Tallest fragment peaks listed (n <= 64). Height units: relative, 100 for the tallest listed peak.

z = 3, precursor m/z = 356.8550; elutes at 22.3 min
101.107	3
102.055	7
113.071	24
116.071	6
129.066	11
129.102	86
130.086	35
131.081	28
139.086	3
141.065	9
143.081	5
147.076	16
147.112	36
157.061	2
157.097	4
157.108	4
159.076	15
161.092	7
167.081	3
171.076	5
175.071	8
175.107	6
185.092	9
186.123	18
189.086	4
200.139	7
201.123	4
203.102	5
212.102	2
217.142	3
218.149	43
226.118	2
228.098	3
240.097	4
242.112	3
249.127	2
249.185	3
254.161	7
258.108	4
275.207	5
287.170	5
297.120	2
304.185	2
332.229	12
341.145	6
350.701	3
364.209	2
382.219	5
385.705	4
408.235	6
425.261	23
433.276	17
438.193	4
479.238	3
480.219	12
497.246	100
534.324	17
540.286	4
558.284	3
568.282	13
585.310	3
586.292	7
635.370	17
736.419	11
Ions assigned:
ion	m/z
y1 +K	147.112
y2 +K	275.207
y3 +G	332.229
y4 +T	433.276
y4^2	217.142
y5 +T	534.324
y6 +T	635.370
y7 +T	736.419
b2 +GT	159.076
y1-H2O	129.102
y1-NH3	130.086
b2-H2O	141.065
b3-H2O	228.098
a2	131.081
internal TGK	287.170
imm(K)	101.107
First choice: GTSSTTTTGKK
Posterior probability: 99%
Also possible: none
PTMs: none | Theoretical neutral mass: 1067.5459 Da | Matched intensity: 41% | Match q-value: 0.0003 | From protein: Plasminogen (PLG, P00747) | Location: 387-397 | Residues the ladder does not order: G1-T2

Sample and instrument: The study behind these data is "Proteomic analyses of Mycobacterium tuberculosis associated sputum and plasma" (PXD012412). Organisms in this study: Mycobacterium tuberculosis and Homo sapiens. Conditions of this sample: material: blood plasma; extract: FASP tryptic digest. Digestion enzyme: trypsin. The instrument in this experiment was Q Exactive; ions were fragmented by HCD.